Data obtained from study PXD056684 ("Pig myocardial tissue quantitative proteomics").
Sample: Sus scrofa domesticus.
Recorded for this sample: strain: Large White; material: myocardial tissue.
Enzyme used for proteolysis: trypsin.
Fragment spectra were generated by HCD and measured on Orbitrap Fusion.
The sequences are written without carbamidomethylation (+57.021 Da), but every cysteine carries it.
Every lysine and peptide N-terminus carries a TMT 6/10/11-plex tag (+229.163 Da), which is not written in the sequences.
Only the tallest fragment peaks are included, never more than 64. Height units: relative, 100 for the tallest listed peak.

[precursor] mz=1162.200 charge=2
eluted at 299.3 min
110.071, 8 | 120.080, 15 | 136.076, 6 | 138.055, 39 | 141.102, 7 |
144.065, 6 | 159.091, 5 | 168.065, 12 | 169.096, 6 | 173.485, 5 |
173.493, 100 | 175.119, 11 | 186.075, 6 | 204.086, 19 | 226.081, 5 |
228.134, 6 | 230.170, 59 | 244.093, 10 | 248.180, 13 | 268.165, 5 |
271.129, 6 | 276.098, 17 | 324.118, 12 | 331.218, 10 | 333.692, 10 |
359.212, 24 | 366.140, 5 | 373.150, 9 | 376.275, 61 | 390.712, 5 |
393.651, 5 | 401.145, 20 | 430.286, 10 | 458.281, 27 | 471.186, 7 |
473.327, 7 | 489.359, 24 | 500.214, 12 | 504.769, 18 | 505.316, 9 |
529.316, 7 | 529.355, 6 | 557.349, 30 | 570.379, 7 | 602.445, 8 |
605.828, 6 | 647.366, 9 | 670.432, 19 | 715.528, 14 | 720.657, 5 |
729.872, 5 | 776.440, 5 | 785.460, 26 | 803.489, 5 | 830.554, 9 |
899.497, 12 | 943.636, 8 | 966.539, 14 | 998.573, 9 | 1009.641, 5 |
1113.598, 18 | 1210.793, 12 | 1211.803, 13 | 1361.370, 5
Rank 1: EVVLDNVDPAVLDLIIK
Est. probability: 99%
Lower-ranked matches: none in contention
Modifications: only the fixed ones
Formula: C101[13C]8H185N21[15N]2O31
Calculated mass: 2322.3816 Da
Share of listed intensity explained: 45%
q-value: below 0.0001
Measured neutral mass: 2322.385 Da
Order not fixed by the main ion series: P9-V11
Fragment ions:
230.170: intact tag
268.165: internal PAV
331.218: a1
359.212: b1
376.275: y1
430.286: a2
458.281: b2
489.359: y2
529.355: a3
557.349: b3
602.445: y3
670.432: b4
715.528: y4
785.460: b5
830.554: y5
899.497: b6
943.636: y6
998.573: b7
1113.598: b8
1210.793: y9
1211.803: y9 13C